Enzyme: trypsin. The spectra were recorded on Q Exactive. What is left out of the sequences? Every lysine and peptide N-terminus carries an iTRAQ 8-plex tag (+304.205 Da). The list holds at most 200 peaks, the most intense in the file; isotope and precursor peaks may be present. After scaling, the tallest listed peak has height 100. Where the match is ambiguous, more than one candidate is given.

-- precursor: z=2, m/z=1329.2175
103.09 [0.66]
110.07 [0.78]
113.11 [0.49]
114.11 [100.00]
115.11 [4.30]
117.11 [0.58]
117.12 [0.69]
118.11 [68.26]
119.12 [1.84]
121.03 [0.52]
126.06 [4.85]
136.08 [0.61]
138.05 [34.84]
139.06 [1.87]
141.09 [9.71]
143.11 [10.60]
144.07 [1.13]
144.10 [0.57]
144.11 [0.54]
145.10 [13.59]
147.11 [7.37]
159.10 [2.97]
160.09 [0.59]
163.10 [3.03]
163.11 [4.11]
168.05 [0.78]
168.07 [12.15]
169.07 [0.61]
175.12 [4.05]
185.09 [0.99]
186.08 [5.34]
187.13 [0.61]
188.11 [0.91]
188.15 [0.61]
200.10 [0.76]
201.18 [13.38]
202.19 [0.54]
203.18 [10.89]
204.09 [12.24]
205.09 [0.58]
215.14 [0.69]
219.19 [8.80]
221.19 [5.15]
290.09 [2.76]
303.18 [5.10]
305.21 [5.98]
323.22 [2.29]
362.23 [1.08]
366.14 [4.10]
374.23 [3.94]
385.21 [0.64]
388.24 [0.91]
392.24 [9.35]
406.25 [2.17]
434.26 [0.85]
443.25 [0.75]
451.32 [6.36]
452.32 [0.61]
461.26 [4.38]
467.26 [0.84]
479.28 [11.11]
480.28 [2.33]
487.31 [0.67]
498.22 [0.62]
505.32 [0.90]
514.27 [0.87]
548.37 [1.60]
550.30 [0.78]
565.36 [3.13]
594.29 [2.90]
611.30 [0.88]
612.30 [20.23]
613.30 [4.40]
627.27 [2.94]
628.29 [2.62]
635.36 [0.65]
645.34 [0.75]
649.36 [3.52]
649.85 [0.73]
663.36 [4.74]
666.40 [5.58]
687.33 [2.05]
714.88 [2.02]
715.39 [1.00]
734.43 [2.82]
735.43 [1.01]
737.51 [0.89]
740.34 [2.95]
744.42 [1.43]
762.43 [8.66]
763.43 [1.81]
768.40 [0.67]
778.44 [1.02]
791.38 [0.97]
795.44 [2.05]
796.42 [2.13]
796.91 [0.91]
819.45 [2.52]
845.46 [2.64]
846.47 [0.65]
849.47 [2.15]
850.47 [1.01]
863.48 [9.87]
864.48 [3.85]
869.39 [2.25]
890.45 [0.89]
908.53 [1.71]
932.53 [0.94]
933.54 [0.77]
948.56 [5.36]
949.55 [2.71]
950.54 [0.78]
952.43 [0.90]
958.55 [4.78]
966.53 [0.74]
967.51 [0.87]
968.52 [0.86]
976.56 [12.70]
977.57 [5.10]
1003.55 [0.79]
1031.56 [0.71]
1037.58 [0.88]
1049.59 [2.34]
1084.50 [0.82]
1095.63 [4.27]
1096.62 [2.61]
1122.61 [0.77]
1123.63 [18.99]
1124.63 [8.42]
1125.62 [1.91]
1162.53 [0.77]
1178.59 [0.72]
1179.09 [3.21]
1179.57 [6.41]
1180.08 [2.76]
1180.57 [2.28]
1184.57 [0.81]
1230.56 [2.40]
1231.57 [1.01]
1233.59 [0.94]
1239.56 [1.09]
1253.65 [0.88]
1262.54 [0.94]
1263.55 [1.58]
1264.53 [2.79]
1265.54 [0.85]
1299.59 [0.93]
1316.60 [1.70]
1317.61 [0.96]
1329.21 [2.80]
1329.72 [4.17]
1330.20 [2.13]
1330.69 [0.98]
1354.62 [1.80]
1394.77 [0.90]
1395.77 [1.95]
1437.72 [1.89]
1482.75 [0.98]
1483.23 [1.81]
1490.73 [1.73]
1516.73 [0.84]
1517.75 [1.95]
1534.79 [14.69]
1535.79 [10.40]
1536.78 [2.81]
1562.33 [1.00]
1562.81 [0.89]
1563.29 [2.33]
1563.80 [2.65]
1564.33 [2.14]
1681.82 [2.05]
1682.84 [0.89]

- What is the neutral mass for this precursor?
  2656.420 Da. Working: subtract the proton mass 1.00728 from the m/z, then multiply by 2.

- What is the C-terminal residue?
  The residue is lysine (K).

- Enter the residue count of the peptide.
  19 amino acid residues.

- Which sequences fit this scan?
  SSPSVTLFPPSSEELETNK, good, 90%

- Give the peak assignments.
  y2 565.36 | y3 666.40 | y4 795.44 | y5 908.53 | y6 1037.58 | y8 1253.65 | y10 1437.72 | y11 1534.79 | b1 392.24 | b2 479.28 | b4 663.36 | b5 762.43 | b6 863.48 | b7 976.56 | b8 1123.63 | y11-NH3 1517.75 | b2-H2O 461.26 | b4-H2O 645.34 | b5-H2O 744.42 | b6-H2O 845.46 | b7-H2O 958.55 | a4 635.36 | a5 734.43 | a7 948.56 | a8 1095.63 | parent^2+ 1329.21 | internal-PSVT 385.21 | internal-PPSSE 498.22 | cleaved tag 305.21 | tag reporter 113.11 | tag reporter 114.11 | tag reporter 115.11 | tag reporter 117.11 | tag reporter 117.12 | tag reporter 118.11 | tag reporter 119.12 | b2 isotope 480.28 | a5 isotope 735.43 | b5 isotope 763.43 | b6-H2O isotope 846.47 | b6 isotope 864.48 | b7 isotope 977.57 | b8 isotope 1124.63 | parent^2+ isotope 1329.72 | y11 isotope 1535.79

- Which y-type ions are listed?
  y2, y3, y4, y5, y6, y8, y10 and y11.

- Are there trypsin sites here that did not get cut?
  No, none.

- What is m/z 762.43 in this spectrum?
  The peak at m/z 762.43 is the ion b5, which here means the first 5 residues (SSPSV), charge 1+.